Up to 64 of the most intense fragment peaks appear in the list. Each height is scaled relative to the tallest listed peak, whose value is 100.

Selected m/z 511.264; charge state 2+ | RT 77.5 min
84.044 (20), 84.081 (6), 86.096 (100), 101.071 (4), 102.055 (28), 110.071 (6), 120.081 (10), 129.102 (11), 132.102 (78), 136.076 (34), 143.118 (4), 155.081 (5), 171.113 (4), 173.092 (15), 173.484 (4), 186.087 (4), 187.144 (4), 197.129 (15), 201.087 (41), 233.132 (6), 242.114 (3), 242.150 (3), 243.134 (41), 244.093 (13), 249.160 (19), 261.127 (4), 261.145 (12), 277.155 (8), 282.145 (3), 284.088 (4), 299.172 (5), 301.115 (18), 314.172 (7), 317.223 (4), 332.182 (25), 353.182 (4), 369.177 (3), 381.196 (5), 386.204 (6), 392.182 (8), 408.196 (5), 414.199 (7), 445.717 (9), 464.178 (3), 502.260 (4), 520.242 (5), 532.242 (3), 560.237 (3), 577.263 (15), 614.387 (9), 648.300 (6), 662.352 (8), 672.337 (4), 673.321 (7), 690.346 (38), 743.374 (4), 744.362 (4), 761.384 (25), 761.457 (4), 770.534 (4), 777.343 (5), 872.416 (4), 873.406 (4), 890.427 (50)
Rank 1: YIDQGIAEL
ID confidence: near certain
Mods: none
Theoretical neutral mass: 1020.5128 Da
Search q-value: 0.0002
Precursor neutral mass: 1020.513 Da
Order taken from the database: Y1-I2
Fragment ions: 132.102 y1, 261.145 y2, 332.182 y3, 277.155 b2, 392.182 b3, 520.242 b4, 577.263 b5, 690.346 b6, 761.384 b7, 890.427 b8, 243.134 y2-18, 314.172 y3-18, 560.237 b5-17, 672.337 b6-18, 673.321 b6-17, 743.374 b7-18, 744.362 b7-17, 872.416 b8-18, 873.406 b8-17, 249.160 a2, 662.352 a6, 502.260 prec-18^2, 143.118 int GI-28, 171.113 int GI, 173.092 int AE-28, 186.087 int QG, 201.087 int AE, 242.150 int GIA, 244.093 int DQ, 299.172 int QGI, 301.115 int DQG, 414.199 int IDQG, 84.044 immonium E-18, 86.096 immonium L/I, 101.071 immonium Q, 102.055 immonium E, 136.076 immonium Y

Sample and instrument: Species: Homo sapiens. HLA-I complexes from SK-N-MC/HLA-A*02:01 cells were immunoprecipitated (bb7.2 then w6/32) and acid-eluted. Peptides were fractionated on monolithic C18 RP-HPLC into pools, then analysed label-free on an Orbitrap Fusion. Sample conditions: run type: fraction series; strain: SK-N-MC expressing HLA-A*02:01; material: cells; health: Ewing sarcoma; treatment: interferon gamma; dose: 100 IU/mL; time: 24 h; extract: HLA class I peptides (bb7.2 immunoprecipitation); fraction: 2. Was there a digestion step? No, the peptides were measured without protease treatment. Spectra from Orbitrap Fusion, fragmentation method HCD.